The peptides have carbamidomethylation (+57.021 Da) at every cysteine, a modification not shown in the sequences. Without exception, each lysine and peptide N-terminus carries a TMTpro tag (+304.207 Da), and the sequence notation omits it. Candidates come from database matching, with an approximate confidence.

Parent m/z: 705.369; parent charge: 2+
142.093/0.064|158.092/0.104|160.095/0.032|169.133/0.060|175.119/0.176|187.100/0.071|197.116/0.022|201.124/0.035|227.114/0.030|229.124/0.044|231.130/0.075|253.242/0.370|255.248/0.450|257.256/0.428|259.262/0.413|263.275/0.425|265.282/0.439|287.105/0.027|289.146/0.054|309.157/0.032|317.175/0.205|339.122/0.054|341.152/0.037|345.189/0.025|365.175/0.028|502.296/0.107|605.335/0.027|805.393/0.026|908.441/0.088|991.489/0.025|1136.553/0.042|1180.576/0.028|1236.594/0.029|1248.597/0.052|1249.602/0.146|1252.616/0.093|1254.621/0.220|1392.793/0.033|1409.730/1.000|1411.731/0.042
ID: NWTSDVEVR 0.90
Mods: only the fixed ones | Formula: C55[13C]7H97N15[15N]2O20 | Monoisotopic mass: 1408.7271 Da | Cleavages seen: 5 of 8
Ions assigned: 158.092 is y1-NH3, 175.119 is y1, 502.296 is y4, 605.335 is b2, 805.393 is y7, 908.441 is b5, 991.489 is y8, 1136.553 is b7, 1409.730 is parent

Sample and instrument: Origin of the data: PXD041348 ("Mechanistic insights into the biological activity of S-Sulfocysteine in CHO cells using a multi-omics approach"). Sample species: Cricetulus griseus. The study examines how S-sulfocysteine, a cysteine derivative used in feeds, is taken up and metabolized by antibody-producing CHO-K1 GS cells during a fed-batch process. Cells fed cysteine or S-sulfocysteine were sampled over culture days for metabolomics and TMT-based proteomics. These runs are high-pH fractions of one TMT-multiplexed day-10 proteome sample. Recorded for this sample: run type: fraction series; strain: CHO-K1 GS; material: cells; extract: tryptic peptides, high pH reversed-phase fraction; fraction: fraction 2. Digestion protease: trypsin. Instrument: timsTOF Pro.